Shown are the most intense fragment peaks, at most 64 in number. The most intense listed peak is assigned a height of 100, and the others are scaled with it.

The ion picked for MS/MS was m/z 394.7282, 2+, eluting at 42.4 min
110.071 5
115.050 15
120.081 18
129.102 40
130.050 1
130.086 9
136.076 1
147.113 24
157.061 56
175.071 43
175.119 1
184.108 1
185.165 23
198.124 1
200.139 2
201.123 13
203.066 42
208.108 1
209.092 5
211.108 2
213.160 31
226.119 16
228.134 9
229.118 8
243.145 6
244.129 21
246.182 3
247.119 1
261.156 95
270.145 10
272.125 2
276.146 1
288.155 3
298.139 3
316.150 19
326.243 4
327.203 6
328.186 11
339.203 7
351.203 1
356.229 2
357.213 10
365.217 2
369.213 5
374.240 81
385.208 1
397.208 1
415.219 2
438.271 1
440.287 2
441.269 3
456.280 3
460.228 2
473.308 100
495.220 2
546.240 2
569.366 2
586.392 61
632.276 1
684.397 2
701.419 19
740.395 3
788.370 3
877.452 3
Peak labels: 129.102 = y_1-H2O, 130.086 = y_1-NH3, 147.113 = y_1, 175.071 = a_2, 185.165 = internal IV-CO, 200.139 = internal LN-CO, 201.123 = internal DI-CO, 203.066 = b_2, 213.160 = internal IV, 228.134 = internal LN, 229.118 = internal DI, 243.145 = y_2-H2O, 244.129 = y_2-NH3, 261.156 = y_2, 288.155 = a_3, 298.139 = b_3-H2O, 316.150 = b_3, 326.243 = internal IVL, 327.203 = internal VLN, 328.186 = internal DIV, 356.229 = y_3-H2O, 357.213 = y_3-NH3, 374.240 = y_3, 397.208 = b_4-H2O, 415.219 = b_4, 440.287 = internal IVLN, 441.269 = internal DIVL, 456.280 = y_4-NH3, 473.308 = y_4, 569.366 = y_5-NH3, 586.392 = y_5, 684.397 = y_6-NH3, 701.419 = y_6
Possible identities: {"SDIVLNK": "99%"}
Modifications: none
Chemical formula: C34H61N9O12
Mass error: -2.7 ppm
Cleavages seen: 6 of 6
Peptide ends: one end was not made by the enzyme
Residues whose order the peaks leave open: none

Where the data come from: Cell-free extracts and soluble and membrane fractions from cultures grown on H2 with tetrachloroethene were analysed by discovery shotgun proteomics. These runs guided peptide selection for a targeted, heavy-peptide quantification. Enzyme: trypsin. The instrument used was Orbitrap Exploris 480.